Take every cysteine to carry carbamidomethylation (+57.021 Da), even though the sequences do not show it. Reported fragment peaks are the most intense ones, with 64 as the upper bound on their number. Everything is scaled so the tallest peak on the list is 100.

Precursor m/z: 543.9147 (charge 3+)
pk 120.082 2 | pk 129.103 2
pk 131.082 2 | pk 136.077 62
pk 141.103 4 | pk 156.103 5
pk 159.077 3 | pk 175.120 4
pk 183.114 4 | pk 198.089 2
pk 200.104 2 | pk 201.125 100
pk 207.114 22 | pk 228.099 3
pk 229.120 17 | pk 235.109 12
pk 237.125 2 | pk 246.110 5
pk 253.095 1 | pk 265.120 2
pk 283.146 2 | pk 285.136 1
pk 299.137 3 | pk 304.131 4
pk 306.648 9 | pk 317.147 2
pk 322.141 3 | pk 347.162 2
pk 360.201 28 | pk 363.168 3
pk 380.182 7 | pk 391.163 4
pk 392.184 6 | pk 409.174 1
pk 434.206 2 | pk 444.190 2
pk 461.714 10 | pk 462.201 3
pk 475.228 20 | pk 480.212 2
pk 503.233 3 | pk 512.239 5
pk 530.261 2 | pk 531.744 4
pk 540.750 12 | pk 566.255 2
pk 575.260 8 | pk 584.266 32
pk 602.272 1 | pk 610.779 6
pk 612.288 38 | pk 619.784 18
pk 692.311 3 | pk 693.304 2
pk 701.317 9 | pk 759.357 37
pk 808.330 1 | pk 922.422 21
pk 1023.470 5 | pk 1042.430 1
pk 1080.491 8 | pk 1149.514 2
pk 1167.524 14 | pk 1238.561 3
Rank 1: DIYASGTYFHDGGAR
P(correct): 0.99
Modifications: none; Elemental formula: C72H100N20O24; Theoretical neutral mass: 1628.7219 Da; Error: +0.2 ppm; Share of listed intensity explained: 92%; Backbone bonds with an ion: 11 of 14; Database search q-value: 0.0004; Measured neutral mass: 1628.722 Da
Peak identities:
- a2, 201.125
- Y immonium, 136.077
- y6, 612.288
- y7, 759.357
- y11^2, 584.266
- y4, 360.201
- internal YA-28, 207.114
- y8, 922.422
- y5, 475.228
- y12^2, 619.784
- b2, 229.120
- y11, 1167.524
- internal YA, 235.109
- y10^2, 540.750
- y8^2, 461.714
- y13^2, 701.317
- y6^2, 306.648
- y10, 1080.491
- y11-18^2, 575.260
- y7^2, 380.182
- y12-18^2, 610.779
- b3, 392.184
- y9^2, 512.239
- y9, 1023.470
- internal SGT, 246.110
- y1, 175.120
- y10-18^2, 531.744
- internal YAS-18, 304.131
- y13-18^2, 692.311
- internal YAS, 322.141
- internal SGT-18, 228.099
- internal AS, 159.077
- y12, 1238.561
- y9-18^2, 503.233
- internal ASGT, 317.147
- internal TY-28, 237.125
- internal AS-28, 131.082
- internal TY, 265.120
- F immonium, 120.082
- y11-18, 1149.514
- internal SGTY, 409.174
- internal HD, 253.095
- internal FH, 285.136

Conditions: Species: Candidatus Kuenenia stuttgartensis. Conditions of this sample: run type: fraction series; strain: CSTR1; material: cell extract; extract: size exclusion fraction F18 (0.5 mL); fraction: F18. Enzyme: trypsin. Precursors were fragmented using HCD; instrument: Orbitrap Fusion.